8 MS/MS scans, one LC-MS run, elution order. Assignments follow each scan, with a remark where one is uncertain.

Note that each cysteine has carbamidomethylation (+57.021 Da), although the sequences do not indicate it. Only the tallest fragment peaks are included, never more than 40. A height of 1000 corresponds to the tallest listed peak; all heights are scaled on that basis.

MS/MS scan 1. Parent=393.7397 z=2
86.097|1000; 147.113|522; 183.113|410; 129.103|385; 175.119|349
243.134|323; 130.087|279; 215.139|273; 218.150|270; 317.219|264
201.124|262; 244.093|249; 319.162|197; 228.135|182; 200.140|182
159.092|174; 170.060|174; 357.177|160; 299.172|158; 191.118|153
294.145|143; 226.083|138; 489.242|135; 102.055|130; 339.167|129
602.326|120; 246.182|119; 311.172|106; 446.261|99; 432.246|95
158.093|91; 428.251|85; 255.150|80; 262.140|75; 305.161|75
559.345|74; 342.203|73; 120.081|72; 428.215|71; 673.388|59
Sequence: IENIAVK 90%
Chemical formula: C35H63N9O11; Calculated monoisotopic mass: 785.4647 Da; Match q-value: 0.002
Identified fragments: 147.11 -> y1+, 246.18 -> y2+, 317.22 -> y3+, 673.39 -> y6+, 243.13 -> b2+, 357.18 -> b3+, 129.10 -> y1-H2O+, 130.09 -> y1-NH3+, 339.17 -> b3-H2O+, 215.14 -> a2+, 299.17 -> internal NIA, 428.22 -> internal ENIA, 86.10 -> Imm-L/I, 102.06 -> Imm-E

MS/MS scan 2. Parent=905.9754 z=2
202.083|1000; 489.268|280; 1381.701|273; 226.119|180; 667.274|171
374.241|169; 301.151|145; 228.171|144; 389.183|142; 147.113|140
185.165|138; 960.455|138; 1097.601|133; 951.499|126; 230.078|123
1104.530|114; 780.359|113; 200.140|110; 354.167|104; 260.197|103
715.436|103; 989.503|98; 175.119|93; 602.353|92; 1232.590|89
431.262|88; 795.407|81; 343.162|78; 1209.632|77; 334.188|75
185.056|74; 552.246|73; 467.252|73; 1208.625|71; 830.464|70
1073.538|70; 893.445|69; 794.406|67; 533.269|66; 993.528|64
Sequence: SNVKPEYYDLLNNIK selected as M+1 85%
Chemical formula: C82H128N20O26; Calculated monoisotopic mass: 1808.9309 Da
Identified fragments: 147.11 -> y1+, 260.20 -> y2+, 374.24 -> y3+, 1381.70 -> y11+, 202.08 -> b2+, 301.15 -> b3+, 185.06 -> b2-NH3+

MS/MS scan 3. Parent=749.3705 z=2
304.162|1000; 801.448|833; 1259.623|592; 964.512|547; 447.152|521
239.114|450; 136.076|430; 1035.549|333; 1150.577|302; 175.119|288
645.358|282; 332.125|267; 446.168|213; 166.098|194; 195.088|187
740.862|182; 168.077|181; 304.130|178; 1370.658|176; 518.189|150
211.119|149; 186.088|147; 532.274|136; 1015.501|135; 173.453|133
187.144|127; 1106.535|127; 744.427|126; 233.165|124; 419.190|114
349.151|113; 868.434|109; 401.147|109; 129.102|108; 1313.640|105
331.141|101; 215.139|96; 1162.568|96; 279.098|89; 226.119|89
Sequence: no reliable match
Part of the spectrum fits: QGYDAYGVILDER/2 at m/z 749.86, with 175.12 -> y1+, 186.09 -> b2+, 304.16 -> y2+, 349.15 -> b3+, 419.19 -> y3+, 532.27 -> y4+, 645.36 -> y5+, 744.43 -> y6+, 801.45 -> y7+, 964.51 -> y8+, 1035.55 -> y9+, 1150.58 -> y10+, 1313.64 -> y11+, 1370.66 -> y12+

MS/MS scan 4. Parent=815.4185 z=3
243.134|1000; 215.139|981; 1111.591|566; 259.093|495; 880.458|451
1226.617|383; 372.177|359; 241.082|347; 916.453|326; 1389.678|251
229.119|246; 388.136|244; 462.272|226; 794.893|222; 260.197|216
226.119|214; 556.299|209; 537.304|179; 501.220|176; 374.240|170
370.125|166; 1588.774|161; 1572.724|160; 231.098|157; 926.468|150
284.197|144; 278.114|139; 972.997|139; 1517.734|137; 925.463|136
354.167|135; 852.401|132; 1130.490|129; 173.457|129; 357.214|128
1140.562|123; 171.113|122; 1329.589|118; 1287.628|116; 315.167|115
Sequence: none found

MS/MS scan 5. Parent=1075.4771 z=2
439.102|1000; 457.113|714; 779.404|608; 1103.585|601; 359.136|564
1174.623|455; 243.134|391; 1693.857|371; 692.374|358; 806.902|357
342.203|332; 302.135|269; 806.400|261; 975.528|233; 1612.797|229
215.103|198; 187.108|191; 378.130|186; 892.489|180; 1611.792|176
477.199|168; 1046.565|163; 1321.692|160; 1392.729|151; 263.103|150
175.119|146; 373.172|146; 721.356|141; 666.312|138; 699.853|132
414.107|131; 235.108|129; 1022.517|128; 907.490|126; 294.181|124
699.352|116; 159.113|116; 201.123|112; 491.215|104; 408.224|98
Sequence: no confident match

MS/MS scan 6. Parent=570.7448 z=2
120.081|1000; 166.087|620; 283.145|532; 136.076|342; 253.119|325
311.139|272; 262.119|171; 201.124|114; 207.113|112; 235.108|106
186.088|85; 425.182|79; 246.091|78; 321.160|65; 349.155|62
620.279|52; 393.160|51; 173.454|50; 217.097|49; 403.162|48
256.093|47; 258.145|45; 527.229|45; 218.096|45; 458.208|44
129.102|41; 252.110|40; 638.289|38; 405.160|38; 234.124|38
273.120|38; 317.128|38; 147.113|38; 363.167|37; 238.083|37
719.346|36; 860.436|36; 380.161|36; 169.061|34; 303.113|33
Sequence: FYFNMGQSF 50%
Identified fragments: 166.09 -> y1+, 253.12 -> y2+, 311.14 -> b2+, 458.21 -> b3+, 235.11 -> y2-H2O+, 363.17 -> y3-H2O+, 283.15 -> a2+, 186.09 -> internal GQ, 218.10 -> internal NM-CO, 234.12 -> internal FN-CO, 246.09 -> internal NM, 262.12 -> internal FN, 273.12 -> internal GQS, 303.11 -> internal NMG, 317.13 -> internal MGQ, 393.16 -> internal FNM, 425.18 -> internal YFN, 120.08 -> Imm-F, 136.08 -> Imm-Y

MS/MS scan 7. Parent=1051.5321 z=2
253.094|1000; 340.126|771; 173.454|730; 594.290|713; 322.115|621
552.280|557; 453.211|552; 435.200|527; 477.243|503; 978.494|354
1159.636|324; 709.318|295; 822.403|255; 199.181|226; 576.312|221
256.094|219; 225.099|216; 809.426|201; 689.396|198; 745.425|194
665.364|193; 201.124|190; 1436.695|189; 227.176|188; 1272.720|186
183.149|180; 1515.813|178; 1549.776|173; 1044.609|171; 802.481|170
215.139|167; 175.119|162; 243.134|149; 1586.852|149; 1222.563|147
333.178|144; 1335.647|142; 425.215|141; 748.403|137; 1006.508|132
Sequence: unassigned
Part of the spectrum fits: DHSLVITLEDGVLDGGFGEK/2 at m/z 1051.03, with 253.09 -> b2+, 333.18 -> y3+, 340.13 -> b3+, 453.21 -> b4+, 552.28 -> b5+, 594.29 -> y6+, 665.36 -> b6+, 709.32 -> y7+, 822.40 -> y8+, 978.49 -> y10+, 1222.56 -> y12+, 1335.65 -> y13+, 1436.70 -> y14+, 1549.78 -> y15+

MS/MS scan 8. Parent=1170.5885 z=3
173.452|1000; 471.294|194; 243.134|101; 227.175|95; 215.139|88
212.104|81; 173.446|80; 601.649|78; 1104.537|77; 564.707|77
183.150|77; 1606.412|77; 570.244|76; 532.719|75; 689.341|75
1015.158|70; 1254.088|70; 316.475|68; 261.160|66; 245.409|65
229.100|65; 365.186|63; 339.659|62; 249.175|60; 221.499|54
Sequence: no peptide assigned

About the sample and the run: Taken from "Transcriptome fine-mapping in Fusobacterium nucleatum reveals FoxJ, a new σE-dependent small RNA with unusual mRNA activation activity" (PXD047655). The sample is from Fusobacterium nucleatum subsp. nucleatum ATCC 23726. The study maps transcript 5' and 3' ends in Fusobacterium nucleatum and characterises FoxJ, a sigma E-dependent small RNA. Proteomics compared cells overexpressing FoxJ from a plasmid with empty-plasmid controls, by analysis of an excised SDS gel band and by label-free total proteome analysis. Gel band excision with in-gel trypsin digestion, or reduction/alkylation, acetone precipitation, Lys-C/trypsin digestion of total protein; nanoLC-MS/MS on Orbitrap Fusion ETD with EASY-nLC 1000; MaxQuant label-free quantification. The sample: strain: ATCC 23726; material: cells; genome: NZ_CP028109.1. Enzyme used for proteolysis: trypsin. These are HCD spectra acquired on Orbitrap Fusion.